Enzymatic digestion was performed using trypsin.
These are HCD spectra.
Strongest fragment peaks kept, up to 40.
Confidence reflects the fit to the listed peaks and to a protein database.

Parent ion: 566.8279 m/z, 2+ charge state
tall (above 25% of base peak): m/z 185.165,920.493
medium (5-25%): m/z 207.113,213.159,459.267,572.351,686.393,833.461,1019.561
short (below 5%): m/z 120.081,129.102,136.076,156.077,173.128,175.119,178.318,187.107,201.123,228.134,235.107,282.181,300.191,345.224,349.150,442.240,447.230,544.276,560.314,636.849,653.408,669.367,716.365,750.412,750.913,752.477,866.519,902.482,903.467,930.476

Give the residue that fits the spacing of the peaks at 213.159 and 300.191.
The observed gap, 87.032, agrees with the residue mass of serine (S), 87.032.

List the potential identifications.
IVSFNINGLR
Probability correct: 0.99

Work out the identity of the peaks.
y1 = 175.119; y3 = 345.224; y4 = 459.267; y5 = 572.351; y6 = 686.393; y7 = 833.461; y8 = 920.493; y9 = 1019.561; b2 = 213.159; b3 = 300.191; y4-NH3 = 442.240; y6-NH3 = 669.367; y8-H2O = 902.482; y8-NH3 = 903.467; b3-H2O = 282.181; b5-NH3 = 544.276; a2 = 185.165; int. VS = 187.107; int. SF-CO = 207.113; int. NI = 228.134; int. SF = 235.107; int. SFN = 349.150; imm F = 120.081